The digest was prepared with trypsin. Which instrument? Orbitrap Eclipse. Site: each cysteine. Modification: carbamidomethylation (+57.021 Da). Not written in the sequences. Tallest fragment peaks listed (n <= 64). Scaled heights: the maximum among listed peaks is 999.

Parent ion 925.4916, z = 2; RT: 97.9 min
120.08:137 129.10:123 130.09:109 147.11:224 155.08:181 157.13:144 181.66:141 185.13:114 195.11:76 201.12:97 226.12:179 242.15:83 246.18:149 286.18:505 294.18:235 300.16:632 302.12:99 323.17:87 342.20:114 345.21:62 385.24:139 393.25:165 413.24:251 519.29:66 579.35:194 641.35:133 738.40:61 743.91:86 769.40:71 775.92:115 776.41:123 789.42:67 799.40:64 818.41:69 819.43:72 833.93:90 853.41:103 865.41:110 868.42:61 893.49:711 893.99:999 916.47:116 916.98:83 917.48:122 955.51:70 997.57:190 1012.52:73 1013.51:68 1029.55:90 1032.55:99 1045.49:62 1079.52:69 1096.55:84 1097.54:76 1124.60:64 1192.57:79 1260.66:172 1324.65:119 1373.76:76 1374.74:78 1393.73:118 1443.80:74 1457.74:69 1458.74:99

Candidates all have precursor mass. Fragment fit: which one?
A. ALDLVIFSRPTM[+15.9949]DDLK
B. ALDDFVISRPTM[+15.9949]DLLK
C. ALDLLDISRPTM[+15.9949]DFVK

ALDLLDISRPTM[+15.9949]DFVK, candidate C. The b and y ions that match come to 5 for A, 4 for B and 13 for C.

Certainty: 0.99
Peaks accounted for: precursor-64^2+ 13C at 893.99, precursor-64^2+ at 893.49, b3 at 300.16, b4 at 413.24, y1 at 147.11, b9 at 997.57, y11-64 at 1260.66, y3 at 393.25, y2 at 246.18, a2 at 157.13, a4 at 385.24, immonium F at 120.08, b6 at 641.35, y1-18 at 129.10, y13^2+ 13C at 776.41, precursor-17^2+ 13C at 917.48, y11 at 1324.65, b13-64 at 1393.73, y13^2+ at 775.92, b2 at 185.13, LDL internal at 342.20, y1-17 at 130.09, y7 at 853.41, b13 13C at 1458.74, y9-64 at 1032.55, y13-64^2+ at 743.91, y9 at 1096.55, precursor-17^2+ at 916.98, y9-17 at 1079.52, b13 at 1457.74